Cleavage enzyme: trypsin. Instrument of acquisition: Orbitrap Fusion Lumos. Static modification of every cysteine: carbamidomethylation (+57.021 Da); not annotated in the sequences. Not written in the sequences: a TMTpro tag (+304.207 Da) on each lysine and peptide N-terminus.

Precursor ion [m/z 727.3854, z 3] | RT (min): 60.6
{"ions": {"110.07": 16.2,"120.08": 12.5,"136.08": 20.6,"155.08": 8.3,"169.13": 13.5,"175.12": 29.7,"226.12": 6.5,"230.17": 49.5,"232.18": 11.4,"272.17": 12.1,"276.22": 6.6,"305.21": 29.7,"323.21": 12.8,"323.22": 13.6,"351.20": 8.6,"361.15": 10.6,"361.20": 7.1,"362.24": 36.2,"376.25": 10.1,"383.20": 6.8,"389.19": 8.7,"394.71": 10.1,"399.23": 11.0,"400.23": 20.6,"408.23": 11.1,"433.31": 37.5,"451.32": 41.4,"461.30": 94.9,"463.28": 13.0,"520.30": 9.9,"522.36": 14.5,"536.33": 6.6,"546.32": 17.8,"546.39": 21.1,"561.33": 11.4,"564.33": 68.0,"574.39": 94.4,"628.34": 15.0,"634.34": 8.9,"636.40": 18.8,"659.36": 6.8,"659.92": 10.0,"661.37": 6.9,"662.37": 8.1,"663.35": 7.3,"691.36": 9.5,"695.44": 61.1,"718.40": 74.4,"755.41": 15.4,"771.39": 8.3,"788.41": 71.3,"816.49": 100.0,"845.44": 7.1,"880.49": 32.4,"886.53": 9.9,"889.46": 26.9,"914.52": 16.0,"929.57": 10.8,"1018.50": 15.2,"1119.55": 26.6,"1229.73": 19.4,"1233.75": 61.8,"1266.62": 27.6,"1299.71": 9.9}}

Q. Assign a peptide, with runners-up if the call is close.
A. GTTPGPVFTETPGPHPQR
Confidence in the match: near certain, 99%

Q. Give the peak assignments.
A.
b5+: 718.40
y7+: 788.41
b3+: 564.33
b1+: 362.24
y1+: 175.12
whole tag: 305.21
y11+: 1266.62
y8+: 889.46
y10+: 1119.55
y3+: 400.23
b3-H2O+: 546.32
immonium H: 110.07
b7+: 914.52
y9+: 1018.50
b2+: 463.28
immonium F: 120.08
y7++: 394.71
a7+: 886.53
y6+: 691.36
y5+: 634.34
PGPH internal: 389.19
PGPV internal: 351.20
y7-NH3+: 771.39
y3-NH3+: 383.20
a3+: 536.33

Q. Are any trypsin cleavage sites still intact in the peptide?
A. Missed cleavages: none.

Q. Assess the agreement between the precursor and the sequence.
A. Taking 727.3855 as the calculated m/z, the error equals -0.1 ppm.

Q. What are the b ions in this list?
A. b1, b2, b3, b5 and b7.

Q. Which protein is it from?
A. Receptor-interacting serine/threonine-protein kinase 3 (Ripk3, Q9QZL0), residues 397 to 414.